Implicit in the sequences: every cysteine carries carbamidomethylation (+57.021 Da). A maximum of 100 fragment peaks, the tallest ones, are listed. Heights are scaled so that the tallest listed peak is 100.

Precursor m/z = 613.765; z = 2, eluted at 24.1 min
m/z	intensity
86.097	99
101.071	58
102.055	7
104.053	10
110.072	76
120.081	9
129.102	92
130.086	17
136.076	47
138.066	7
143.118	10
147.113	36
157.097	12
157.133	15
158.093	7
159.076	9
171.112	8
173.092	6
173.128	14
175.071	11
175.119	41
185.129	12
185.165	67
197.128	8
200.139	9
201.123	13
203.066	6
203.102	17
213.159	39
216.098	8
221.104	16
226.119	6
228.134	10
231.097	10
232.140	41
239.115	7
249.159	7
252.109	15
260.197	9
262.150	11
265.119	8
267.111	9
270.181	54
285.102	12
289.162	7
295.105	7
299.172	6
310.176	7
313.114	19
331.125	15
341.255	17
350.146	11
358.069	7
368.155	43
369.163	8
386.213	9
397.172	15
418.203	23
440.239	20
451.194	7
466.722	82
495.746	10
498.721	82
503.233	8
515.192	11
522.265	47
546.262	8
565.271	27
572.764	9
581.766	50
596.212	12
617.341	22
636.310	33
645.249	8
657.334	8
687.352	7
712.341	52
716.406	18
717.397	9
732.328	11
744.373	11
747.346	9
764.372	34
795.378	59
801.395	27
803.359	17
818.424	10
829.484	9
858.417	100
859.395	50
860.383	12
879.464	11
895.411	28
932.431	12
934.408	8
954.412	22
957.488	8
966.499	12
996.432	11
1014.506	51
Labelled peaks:
102.055  imm E
104.053  imm M
110.072  imm H
120.081  imm F
158.093  y1-NH3
175.119  y1
203.102  a2
231.097  b2
232.140  y2
350.146  b3-H2O
368.155  b3
418.203  y4
451.194  b4-CH4SO
466.722  y8-CH4SO(2+)
498.721  y8(2+)
515.192  b4
565.271  y5
581.766  parent-CH4SO(2+)
712.341  y6
795.378  y7-CH4SO
932.431  y8-CH4SO
996.432  y8
Rank 1: TEHM[Oxidation]FFGEGR - 99%
PTMs: oxidation on M4
Calculated monoisotopic mass: 1225.5186 Da
Share of listed intensity explained: 31%
Bond coverage: 7 of 9
Residues whose order the peaks leave open: T1-E2, G7-E8

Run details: The enzyme used for digestion was trypsin.